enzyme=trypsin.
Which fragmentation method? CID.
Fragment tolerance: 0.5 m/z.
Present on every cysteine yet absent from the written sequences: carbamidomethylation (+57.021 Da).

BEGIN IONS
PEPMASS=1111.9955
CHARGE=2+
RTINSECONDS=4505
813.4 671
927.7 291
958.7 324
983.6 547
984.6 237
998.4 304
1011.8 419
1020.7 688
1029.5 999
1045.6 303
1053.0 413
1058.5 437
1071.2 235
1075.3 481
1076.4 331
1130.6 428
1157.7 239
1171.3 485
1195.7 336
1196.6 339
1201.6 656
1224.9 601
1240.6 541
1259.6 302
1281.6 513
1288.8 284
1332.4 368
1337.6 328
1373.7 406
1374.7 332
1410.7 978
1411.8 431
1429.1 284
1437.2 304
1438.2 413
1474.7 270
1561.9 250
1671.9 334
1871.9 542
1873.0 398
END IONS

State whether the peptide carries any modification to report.
Negative.

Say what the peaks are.
813.4: y6
983.6: y8 +GI
1130.6: y9 +F
1259.6: y10 +E
1373.7: y11 +N
1474.7: y12 +T
1561.9: y13 +S
1240.6: b11
1410.7: b13 +GI
1671.9: b15 +FN
1871.9: b17 +SL
984.6: y8 M+1
1374.7: y11 M+1
1411.8: b13 M+1
1873.0: b17 M+1

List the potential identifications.
ETQSSESTNEFGIFNSLWF, probability 99%

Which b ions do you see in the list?
b11, b13, b15 and b17.

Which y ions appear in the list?
y6, y8, y9, y10, y11, y12 and y13.

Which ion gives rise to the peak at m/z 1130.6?
m/z 1130.6: y9, the last 9 residues (FGIFNSLWF), charge 1+.